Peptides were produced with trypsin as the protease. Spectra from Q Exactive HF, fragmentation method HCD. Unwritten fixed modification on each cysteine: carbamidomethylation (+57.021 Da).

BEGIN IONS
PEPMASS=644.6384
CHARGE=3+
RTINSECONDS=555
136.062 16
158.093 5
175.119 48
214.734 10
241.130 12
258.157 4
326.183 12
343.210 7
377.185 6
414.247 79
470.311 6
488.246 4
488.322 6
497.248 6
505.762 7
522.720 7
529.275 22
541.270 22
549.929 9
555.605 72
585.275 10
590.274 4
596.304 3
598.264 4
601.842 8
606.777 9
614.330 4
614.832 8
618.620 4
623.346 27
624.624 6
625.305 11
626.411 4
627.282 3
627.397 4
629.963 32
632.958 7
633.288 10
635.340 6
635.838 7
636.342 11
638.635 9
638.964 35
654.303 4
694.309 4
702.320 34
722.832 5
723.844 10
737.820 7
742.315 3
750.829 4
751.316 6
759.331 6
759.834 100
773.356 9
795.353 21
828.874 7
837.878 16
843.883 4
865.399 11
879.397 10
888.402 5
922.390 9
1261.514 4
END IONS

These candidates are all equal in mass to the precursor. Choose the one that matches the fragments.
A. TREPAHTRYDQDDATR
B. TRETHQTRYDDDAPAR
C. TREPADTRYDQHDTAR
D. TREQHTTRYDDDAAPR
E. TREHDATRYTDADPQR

B
b and y ions matched: 6 for A, 21 for B, 6 for C, 16 for D and 5 for E.

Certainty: secure
Ion assignments:
  158.093 y1-NH3+
  175.119 y1+
  241.130 b2-NH3+
  258.157 b2+
  326.183 y3-NH3+
  343.210 y3+
  377.185 b6++
  414.247 y4+
  488.246 b4+
  497.248 b8-NH3++
  505.762 b8++
  529.275 y5+
  590.274 y10++
  625.305 b5+
  638.635 p-H2O+++
  638.964 p-NH3+++
  654.303 y11++
  702.320 b11++
  722.832 y12++
  750.829 b12-H2O++
  751.316 b12-NH3++
  759.331 y7+
  759.834 b12++
  773.356 y13++
  795.353 b13++
  828.874 y14-H2O++
  837.878 y14++
  843.883 b14++
  879.397 b15++
  922.390 y8+